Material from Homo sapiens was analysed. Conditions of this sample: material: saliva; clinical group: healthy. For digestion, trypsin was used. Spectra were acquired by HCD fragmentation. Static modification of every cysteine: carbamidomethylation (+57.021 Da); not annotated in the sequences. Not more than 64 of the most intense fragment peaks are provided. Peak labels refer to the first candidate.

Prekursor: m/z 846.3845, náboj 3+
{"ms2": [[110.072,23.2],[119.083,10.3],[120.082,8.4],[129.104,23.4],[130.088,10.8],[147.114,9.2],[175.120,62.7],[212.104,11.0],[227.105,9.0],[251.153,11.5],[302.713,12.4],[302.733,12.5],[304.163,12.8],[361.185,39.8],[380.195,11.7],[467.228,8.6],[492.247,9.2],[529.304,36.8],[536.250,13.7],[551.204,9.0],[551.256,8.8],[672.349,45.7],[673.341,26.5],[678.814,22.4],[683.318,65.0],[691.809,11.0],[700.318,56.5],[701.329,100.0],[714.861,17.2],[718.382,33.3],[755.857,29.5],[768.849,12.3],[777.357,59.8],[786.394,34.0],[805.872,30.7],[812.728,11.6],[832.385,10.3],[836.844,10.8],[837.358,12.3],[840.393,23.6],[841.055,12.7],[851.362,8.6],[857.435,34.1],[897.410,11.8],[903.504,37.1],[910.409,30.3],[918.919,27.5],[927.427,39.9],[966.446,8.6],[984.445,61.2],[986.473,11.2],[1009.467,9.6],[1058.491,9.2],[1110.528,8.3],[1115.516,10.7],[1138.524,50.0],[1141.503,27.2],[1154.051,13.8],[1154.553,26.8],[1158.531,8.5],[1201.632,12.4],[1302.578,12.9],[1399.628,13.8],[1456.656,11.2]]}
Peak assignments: 110.072 immonium H | 120.082 immonium F | 175.120 y1 | 212.104 internal GPG | 227.105 internal PE | 304.163 y2 | 361.185 y3 | 380.195 b3 | 467.228 b4 | 536.250 b5-H2O | 551.256 y10^2 | 672.349 y6 | 683.318 b6-H2O | 691.809 y14-NH3^2 | 700.318 y14^2 | 701.329 b6 | 768.849 y16-NH3^2 | 777.357 y16^2 | 786.394 y7 | 805.872 y17^2 | 840.393 precursor-H2O^3 | 857.435 y8 | 910.409 y19-NH3^2 | 918.919 y19^2 | 927.427 b8 | 966.446 b9-H2O | 984.445 b9 | 986.473 y9 | 1110.528 a11 | 1138.524 b11 | 1141.503 y11-NH3 | 1158.531 y11 | 1302.578 y13 | 1399.628 y14 | 1456.656 y15
Likeliest peptide: LEHSSFPEGPGPGSGDEANGPR[Deamidated]GER - 95%
Modifications: citrullination on R22
Chemical formula: C105H157N33O41
Theoretical neutral mass: 2536.1215 Da
Mass error: +4.0 ppm
Explained intensity: 68%
Backbone bonds with an ion: 17 of 24
From protein: Spectrin beta chain, non-erythrocytic 2 (SPTBN2, O15020)
Location: 2158-2182
Observed mass: 2536.132 Da